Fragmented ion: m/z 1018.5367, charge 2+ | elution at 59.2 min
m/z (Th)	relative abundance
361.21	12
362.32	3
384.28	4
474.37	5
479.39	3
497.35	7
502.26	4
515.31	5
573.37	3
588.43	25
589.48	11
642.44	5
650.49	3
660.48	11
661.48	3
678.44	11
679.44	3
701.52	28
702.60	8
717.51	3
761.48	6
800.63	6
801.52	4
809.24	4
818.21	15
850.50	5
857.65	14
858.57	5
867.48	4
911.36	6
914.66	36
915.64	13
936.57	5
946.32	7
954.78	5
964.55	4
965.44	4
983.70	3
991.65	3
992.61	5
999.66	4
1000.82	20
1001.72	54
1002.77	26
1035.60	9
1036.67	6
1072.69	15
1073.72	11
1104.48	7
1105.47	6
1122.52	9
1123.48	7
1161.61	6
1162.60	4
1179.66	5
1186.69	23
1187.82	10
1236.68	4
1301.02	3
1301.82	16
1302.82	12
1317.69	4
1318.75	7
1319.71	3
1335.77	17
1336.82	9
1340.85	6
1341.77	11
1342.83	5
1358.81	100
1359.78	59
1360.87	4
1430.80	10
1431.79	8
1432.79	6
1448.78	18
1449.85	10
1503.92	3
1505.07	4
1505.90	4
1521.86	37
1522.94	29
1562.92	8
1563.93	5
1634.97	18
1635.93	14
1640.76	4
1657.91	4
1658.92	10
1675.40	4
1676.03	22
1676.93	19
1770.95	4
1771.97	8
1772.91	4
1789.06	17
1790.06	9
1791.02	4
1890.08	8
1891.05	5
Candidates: {"GASSVLYGDNASGGVINIITK": 0.99}
Formula: C88H146N24O31
Calculated mass: 2035.0586 Da
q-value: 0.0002
Stretches of unproven order: G1-A2, S3-V5, T20-K21
Identified fragments: 361.21 [y3+]; 362.32 [y3+ isotope]; 384.28 [b5-H2O+]; 474.37 [y4+]; 497.35 [b6-H2O+]; 515.31 [b6+]; 588.43 [y5+]; 589.48 [y5+ isotope]; 650.49 [a7+]; 660.48 [b7-H2O+]; 661.48 [b7-H2O+ isotope]; 678.44 [b7+]; 679.44 [b7+ isotope]; 701.52 [y6+]; 702.60 [y6+ isotope]; 717.51 [b8-H2O+]; 761.48 [y15++]; 800.63 [y7+]; 801.52 [y7+ isotope]; 818.21 [y16++]; 850.50 [b9+]; 857.65 [y8+]; 858.57 [y8+ isotope]; 914.66 [y9+]; 915.64 [y9+ isotope]; 936.57 [a10+]; 954.78 [y19++]; 964.55 [b10+]; 983.70 [y10-H2O+]; 1001.72 [y10+]; 1002.77 [y10+ isotope]; 1035.60 [b11+]; 1036.67 [b11+ isotope]; 1072.69 [y11+]; 1073.72 [y11+ isotope]; 1122.52 [b12+]; 1123.48 [b12+ isotope]; 1161.61 [b13-H2O+]; 1179.66 [b13+]; 1186.69 [y12+]; 1187.82 [y12+ isotope]; 1236.68 [b14+]; 1301.82 [y13+]; 1302.82 [y13+ isotope]; 1317.69 [b15-H2O+]; 1318.75 [b15-NH3+]; 1319.71 [b15-NH3+ isotope]; 1335.77 [b15+]; 1336.82 [b15+ isotope]; 1340.85 [y14-H2O+]; 1341.77 [y14-NH3+]; 1342.83 [y14-NH3+ isotope]; 1358.81 [y14+]; 1359.78 [y14+ isotope]; 1430.80 [b16-H2O+]; 1448.78 [b16+]; 1449.85 [b16+ isotope]; 1503.92 [y15-H2O+]; 1521.86 [y15+]; 1522.94 [y15+ isotope]; 1562.92 [b17+]; 1563.93 [b17+ isotope]; 1634.97 [y16+]; 1635.93 [y16+ isotope]; 1657.91 [b18-H2O+]; 1658.92 [b18-NH3+]; 1676.03 [b18+]; 1676.93 [b18+ isotope]; 1770.95 [b19-H2O+]; 1771.97 [b19-NH3+]; 1772.91 [b19-NH3+ isotope]; 1789.06 [b19+]; 1790.06 [b19+ isotope]

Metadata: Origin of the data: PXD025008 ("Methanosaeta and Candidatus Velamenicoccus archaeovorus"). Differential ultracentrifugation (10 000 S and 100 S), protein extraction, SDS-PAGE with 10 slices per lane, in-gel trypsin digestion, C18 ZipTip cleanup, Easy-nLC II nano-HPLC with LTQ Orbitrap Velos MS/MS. Protease for the digest: trypsin. The fragmentation method was CID, and the measurements were made on LTQ Orbitrap Velos. Fragments were measured at unit resolution, so match them within 0.5 m/z.